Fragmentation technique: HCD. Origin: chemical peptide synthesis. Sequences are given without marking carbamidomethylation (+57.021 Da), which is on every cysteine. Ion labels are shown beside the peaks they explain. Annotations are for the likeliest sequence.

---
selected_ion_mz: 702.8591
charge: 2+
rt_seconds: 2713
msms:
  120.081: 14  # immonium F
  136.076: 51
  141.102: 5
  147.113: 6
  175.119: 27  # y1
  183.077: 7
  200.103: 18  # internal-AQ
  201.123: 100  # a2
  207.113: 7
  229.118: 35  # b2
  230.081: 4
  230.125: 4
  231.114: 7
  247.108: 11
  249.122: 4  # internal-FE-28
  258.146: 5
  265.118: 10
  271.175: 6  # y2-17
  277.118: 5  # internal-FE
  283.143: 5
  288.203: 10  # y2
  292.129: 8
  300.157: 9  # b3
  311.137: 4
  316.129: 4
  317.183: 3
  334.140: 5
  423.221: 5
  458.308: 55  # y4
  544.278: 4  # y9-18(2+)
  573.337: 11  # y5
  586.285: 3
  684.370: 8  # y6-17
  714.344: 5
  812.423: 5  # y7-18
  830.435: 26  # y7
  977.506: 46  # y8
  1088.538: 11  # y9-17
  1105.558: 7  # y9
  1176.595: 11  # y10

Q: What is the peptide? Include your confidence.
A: DIAQFEQDGILR - 0.99

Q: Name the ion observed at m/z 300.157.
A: That's b3 at m/z 300.157, in other words the first 3 residues (DIA), charge 1+.